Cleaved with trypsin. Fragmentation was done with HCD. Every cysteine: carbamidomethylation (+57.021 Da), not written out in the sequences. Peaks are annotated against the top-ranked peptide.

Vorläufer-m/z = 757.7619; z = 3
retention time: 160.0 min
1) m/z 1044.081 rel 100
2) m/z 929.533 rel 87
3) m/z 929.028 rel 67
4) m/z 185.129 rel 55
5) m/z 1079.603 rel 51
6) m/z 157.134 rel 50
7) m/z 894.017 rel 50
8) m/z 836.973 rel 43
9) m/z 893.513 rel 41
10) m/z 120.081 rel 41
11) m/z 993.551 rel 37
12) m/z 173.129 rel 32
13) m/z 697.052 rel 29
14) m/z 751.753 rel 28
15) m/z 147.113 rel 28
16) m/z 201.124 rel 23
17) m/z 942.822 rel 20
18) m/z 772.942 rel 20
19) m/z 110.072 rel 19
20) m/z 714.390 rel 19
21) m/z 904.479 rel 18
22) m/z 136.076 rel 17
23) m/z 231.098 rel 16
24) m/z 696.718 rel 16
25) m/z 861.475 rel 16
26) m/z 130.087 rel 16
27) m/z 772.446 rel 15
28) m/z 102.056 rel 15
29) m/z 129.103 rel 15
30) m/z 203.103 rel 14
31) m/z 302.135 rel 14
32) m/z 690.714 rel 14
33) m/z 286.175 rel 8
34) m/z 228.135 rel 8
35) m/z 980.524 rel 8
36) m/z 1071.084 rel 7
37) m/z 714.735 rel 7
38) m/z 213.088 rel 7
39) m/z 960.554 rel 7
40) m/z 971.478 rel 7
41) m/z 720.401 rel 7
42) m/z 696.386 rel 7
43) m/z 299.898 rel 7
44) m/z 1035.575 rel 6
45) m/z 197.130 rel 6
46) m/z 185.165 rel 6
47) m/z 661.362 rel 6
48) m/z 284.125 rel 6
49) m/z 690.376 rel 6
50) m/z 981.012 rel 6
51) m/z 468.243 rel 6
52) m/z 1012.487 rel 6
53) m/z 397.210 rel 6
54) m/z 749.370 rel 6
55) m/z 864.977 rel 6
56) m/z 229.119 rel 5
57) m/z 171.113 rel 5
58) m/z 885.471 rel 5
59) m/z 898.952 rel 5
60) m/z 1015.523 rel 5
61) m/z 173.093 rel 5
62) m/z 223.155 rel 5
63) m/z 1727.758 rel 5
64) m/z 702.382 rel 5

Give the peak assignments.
{"147.113": "y1+", "661.362": "y5+", "861.475": "y7+", "960.554": "y8+", "772.446": "y13++", "836.973": "y14++", "893.513": "y15++", "929.028": "y16++", "993.551": "y17++", "1044.081": "y18++", "696.386": "y18+++", "1079.603": "y19++", "185.129": "b2+", "286.175": "b3+", "129.103": "y1-H2O+", "130.087": "y1-NH3+", "1035.575": "y18-NH3++", "1071.084": "y19-NH3++", "397.210": "b4-H2O+", "468.243": "b5-H2O+", "157.134": "a2+", "751.753": "prec-H2O+++", "173.093": "internal-AT", "173.129": "internal-TV-CO", "201.124": "internal-TV", "203.103": "internal-TE-CO", "213.088": "internal-TE-H2O", "228.135": "internal-NI", "231.098": "internal-TE", "284.125": "internal-ATE-H2O", "302.135": "internal-ATE", "102.056": "Imm-E", "696.718": "y18+++ isotope", "697.052": "y18+++ 2nd isotope", "772.942": "y13++ isotope", "894.017": "y15++ isotope", "929.533": "y16++ isotope"}

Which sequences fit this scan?
IATEAIENIRTVVSLTQERK (prob. 99%)